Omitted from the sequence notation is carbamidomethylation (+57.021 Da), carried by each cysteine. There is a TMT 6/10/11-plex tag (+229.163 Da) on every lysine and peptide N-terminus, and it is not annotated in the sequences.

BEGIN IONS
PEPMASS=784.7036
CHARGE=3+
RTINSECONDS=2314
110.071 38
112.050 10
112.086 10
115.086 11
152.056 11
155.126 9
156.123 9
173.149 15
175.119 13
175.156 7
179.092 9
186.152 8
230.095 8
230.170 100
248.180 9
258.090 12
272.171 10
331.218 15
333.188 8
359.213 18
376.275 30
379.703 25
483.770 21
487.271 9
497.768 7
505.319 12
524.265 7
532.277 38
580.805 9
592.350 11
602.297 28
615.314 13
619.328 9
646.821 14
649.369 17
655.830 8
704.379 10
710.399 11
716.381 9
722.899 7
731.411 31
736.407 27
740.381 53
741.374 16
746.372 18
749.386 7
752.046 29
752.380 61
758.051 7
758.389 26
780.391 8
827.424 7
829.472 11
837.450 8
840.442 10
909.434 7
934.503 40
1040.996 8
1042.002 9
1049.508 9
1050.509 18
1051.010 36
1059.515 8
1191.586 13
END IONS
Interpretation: EQDRVHS[+79.9663]PCPTSGSEK
Confidence in the match: 99%
Molecular formula: C88[13C]8H157N26[15N]2O36PS; Matched intensity: 59%; Backbone bonds with an ion: 13 of 15; Observed mass: 2351.089 Da; Stretches of unproven order: V5-H6, P8-C9
Annotated peaks:
376.275 y1 +K
505.319 y2 +E
592.350 y3 +S
649.369 y4 +G
736.407 y5 +S
837.450 y6 +T
934.503 y7 +P
1191.586 y9 +PC
359.213 b1 +E
487.271 b2 +Q
602.297 b3 +D
379.703 b4++ +R
497.768 b6++ +VH
740.381 b4-H2O
741.374 b4-NH3
840.442 b5-NH3
532.277 b7-H3PO4++
580.805 b8-H3PO4++
331.218 a1
752.046 p-H3PO4+++
230.095 internal PC-CO
258.090 internal PC
110.071 immonium H
112.086 immonium R-NH3
230.170 cleaved tag
752.380 p-H3PO4+++ isotope

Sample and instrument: Sample source (organism): Homo sapiens. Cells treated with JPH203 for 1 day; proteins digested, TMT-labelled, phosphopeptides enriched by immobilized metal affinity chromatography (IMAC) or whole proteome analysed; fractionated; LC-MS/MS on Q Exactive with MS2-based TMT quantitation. Recorded for this sample: strain: HuCCT1; material: biliary tract cancer cells; extract: IMAC phosphopeptide enrichment. The proteins underwent trypsin digestion. The peptides were measured on Q Exactive.